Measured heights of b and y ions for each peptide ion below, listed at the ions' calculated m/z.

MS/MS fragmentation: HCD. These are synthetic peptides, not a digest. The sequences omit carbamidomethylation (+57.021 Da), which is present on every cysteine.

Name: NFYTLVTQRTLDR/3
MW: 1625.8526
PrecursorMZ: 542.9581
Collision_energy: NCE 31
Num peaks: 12
175.119 150 y1
262.119 81 b2
394.722 8 y6^2
425.182 52 b3
445.246 65 y7^2
494.780 123 y8^2
504.278 14 y4
551.322 138 y9^2
601.846 530 y10^2
660.379 16 y5
683.378 999 y11^2
756.912 47 y12^2

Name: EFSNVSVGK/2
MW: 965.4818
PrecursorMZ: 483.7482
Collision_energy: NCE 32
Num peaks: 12
147.113 117 y1
204.134 999 y2
277.118 47 b2
302.177 8 y6^2
303.203 268 y3
345.693 12 y7^2
390.235 648 y4
419.227 10 y8^2
489.303 272 y5
603.346 186 y6
690.378 604 y7
837.446 36 y8

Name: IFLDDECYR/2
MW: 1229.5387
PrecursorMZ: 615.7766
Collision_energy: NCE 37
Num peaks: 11
175.119 230 y1
261.160 462 b2
338.182 85 y2
374.244 5 b3
489.271 3 b4
498.213 238 y3
627.255 634 y4
742.282 636 y5
857.309 764 y6
970.393 999 y7
1117.462 310 y8

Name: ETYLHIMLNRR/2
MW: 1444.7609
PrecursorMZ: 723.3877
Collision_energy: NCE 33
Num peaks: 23
175.119 999 y1
231.098 128 b2
331.220 61 y2
394.161 276 b3
401.739 24 y6^2
445.263 50 y3
470.269 315 y7^2
507.245 67 b4
526.811 189 y8^2
558.347 59 y4
608.343 205 y9^2
636.332 59 b10^2
644.304 377 b5
658.866 570 y10^2
689.388 245 y5
757.388 231 b6
802.472 221 y6
888.428 83 b7
939.531 183 y7
1001.512 38 b8
1052.615 41 y8
1115.555 34 b9
1271.656 222 b10

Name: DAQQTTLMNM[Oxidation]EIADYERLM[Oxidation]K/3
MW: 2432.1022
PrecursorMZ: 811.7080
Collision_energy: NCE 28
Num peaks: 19
147.113 201 y1
187.071 496 b2
294.148 76 y2
315.130 472 b3
443.188 259 b4
544.236 200 b5
563.333 77 y4
692.376 95 y5
838.378 639 y13^2
855.439 246 y6
894.920 613 y14^2
945.444 905 y15^2
970.466 339 y7
995.968 999 y16^2
1041.503 490 y8
1059.997 552 y17^2
1124.026 241 y18^2
1154.587 203 y9
1283.630 110 y10

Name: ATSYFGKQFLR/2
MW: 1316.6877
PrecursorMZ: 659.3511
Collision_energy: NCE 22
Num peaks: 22
173.092 112 b2
175.119 182 y1
260.124 47 b3
288.203 48 y2
423.187 73 b4
435.271 106 y3
448.261 130 y7^2
529.793 324 y8^2
563.330 231 y4
570.256 104 b5
573.309 999 y9^2
623.833 282 y10^2
627.277 24 b6
691.425 119 y5
748.446 670 y6
755.372 64 b7
883.431 45 b8
895.515 492 y7
1030.499 38 b9
1058.578 115 y8
1143.583 77 b10
1145.610 197 y9

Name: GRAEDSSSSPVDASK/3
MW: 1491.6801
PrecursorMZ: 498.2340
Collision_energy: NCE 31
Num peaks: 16
147.113 70 y1
214.130 15 b2
234.145 62 y2
265.122 31 b5^2
305.182 131 y3
308.638 51 b6^2
308.669 621 y6^2
352.185 93 y7^2
395.670 14 b8^2
414.210 70 b4
420.209 254 y4
519.277 194 y5
529.237 312 b5
616.330 999 y6
790.394 201 y8
877.365 131 b9

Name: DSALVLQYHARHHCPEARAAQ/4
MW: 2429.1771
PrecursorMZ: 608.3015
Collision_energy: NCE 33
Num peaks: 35
147.076 527 y1
203.066 561 b2
218.114 38 y2
274.103 444 b3
371.696 95 y7^2
387.187 205 b4
445.252 10 y4
451.711 77 y8^2
486.256 57 b5
514.248 85 y13^3
516.289 166 y5
520.241 211 y9^2
563.607 9 b14^3
568.603 151 y14^3
588.770 92 y10^2
611.289 232 y15^3
645.331 37 y6
648.983 915 y16^3
666.821 106 y11^2
682.006 999 y17^3
702.339 235 y12^2
714.685 49 b18^3
719.701 570 y18^3
727.398 13 b7
738.364 38 b19^3
742.384 485 y7
743.380 566 y19^3
770.869 297 y13^2
772.391 62 y20^3
852.400 391 y14^2
902.415 115 y8
916.430 241 y15^2
972.972 207 y16^2
1022.506 49 y17^2
1039.474 22 y9

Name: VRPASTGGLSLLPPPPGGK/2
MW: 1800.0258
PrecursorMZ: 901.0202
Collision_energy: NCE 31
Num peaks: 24
147.113 22 y1
204.134 10 y2
256.177 46 b2
261.156 11 y3
358.208 110 y4
455.261 463 y5
463.756 56 b10^2
511.299 105 b5
520.298 55 b11^2
552.314 395 y6
576.840 82 b12^2
625.367 81 b13^2
649.367 991 y7
673.893 64 b14^2
722.420 25 b15^2
726.389 17 b8
762.451 30 y8
773.435 10 y17^2
839.473 12 b9
926.505 60 b10
1039.589 202 b11
1152.674 999 b12
1249.726 180 b13
1346.779 52 b14

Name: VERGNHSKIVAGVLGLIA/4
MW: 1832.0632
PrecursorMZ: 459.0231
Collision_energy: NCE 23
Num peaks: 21
203.139 64 y2
347.175 3 b6^2
390.691 2 b7^2
416.898 2 b12^3
449.921 14 b13^3
487.616 31 b14^3
506.623 217 b15^3
535.658 18 y16^3
544.318 41 b16^3
556.284 2 b5
560.815 6 b10^2
582.012 3 b17^3
596.333 9 b11^2
624.844 16 b12^2
674.378 77 b13^2
693.343 6 b6
730.920 37 b14^2
759.431 999 b15^2
780.375 4 b7
802.983 6 y16^2
815.973 264 b16^2